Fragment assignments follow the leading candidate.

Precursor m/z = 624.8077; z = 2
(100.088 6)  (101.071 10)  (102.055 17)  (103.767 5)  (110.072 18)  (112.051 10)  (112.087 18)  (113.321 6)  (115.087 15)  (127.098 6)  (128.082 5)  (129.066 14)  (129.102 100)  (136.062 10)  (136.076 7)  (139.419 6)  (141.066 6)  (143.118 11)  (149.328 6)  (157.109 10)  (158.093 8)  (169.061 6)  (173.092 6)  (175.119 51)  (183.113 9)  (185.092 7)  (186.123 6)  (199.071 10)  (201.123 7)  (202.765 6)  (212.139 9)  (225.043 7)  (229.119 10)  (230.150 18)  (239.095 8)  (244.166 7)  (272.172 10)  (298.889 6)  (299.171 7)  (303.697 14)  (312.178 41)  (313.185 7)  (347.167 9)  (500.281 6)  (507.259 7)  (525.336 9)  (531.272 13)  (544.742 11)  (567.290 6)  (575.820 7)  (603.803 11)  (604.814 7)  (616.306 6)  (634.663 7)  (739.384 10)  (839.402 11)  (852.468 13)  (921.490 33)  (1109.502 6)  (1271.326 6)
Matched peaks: 175.12 (y1 +R), 312.18 (y2 +H), 739.38 (y6), 852.47 (y7 +L), 230.15 (b2 +TK), 157.11 (y1-H2O), 158.09 (y1-NH3), 921.49 (y8-H3PO4), 212.14 (b2-H2O), 299.17 (b3-H3PO4), 525.34 (b5-H3PO4), 575.82 (precursor-H3PO4++), 313.19 (internal IAQ), 101.07 (imm Q), 110.07 (imm H), 112.09 (imm R-NH3)
Leading candidate: TKS(+79.97)LIAQDHR (confidence 99%)
PTMs: phosphorylation on S3; Calculated mass: 1247.6024 Da; Precursor error: -1.2 ppm; Bonds covered: 5 of 9; Source protein: Rho guanine nucleotide exchange factor 10 (ARHGEF10, O15013); Protein positions: 377-386; Species: Homo sapiens; Precursor neutral mass: 1247.601 Da; Order not shown by the fragments: T1-K2, I5-D8

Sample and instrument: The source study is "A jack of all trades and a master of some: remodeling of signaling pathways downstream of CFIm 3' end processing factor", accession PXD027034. Sample from Homo sapiens. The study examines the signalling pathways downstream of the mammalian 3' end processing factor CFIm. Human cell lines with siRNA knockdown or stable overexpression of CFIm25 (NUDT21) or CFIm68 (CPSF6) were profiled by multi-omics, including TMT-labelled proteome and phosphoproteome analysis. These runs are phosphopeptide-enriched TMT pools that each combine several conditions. The sample: material: cultured cells (cell line). Instrument used: Q Exactive HF.